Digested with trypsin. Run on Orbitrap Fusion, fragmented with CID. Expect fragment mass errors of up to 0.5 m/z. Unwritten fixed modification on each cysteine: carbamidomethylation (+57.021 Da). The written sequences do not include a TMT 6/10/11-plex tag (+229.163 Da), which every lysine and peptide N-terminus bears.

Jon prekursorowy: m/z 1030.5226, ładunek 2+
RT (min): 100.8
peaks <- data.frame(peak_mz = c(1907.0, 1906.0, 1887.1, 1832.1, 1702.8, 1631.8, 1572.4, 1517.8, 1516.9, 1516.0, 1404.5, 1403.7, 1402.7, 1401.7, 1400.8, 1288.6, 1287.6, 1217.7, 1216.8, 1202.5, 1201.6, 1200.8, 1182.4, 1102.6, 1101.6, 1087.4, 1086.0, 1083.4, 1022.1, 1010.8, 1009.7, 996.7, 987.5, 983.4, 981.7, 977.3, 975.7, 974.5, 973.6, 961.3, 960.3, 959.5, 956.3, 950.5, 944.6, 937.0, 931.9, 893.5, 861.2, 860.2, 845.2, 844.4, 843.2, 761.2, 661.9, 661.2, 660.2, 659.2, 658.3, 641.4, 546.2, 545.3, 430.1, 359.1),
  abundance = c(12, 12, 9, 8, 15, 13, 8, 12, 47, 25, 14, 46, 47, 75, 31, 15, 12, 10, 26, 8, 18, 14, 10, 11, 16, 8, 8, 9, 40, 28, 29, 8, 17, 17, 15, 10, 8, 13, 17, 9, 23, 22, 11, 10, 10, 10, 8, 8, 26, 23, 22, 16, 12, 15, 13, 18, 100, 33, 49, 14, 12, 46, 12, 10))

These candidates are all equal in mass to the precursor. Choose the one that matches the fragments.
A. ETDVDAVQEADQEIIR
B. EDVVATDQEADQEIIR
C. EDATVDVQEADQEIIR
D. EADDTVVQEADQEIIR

Option D, EADDTVVQEADQEIIR.

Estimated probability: 0.99
What each peak is: {"y5": 658.3, "y7": 844.4, "y8": 973.6, "y9": 1101.6, "y10": 1200.8, "y12": 1400.8, "y13": 1516.0, "b1": 359.1, "b2": 430.1, "b3": 545.3, "b4": 660.2, "b5": 761.2, "b6": 860.2, "b7": 959.5, "b8": 1087.4, "b9": 1216.8, "b10": 1287.6, "a13": 1631.8, "y5-NH3 or y11-H2O(2+)": 641.4, "b3 M+1": 546.2, "b4 M+1": 661.2, "y8 M+1": 974.5, "y9 M+1": 1102.6, "b9 M+1": 1217.7}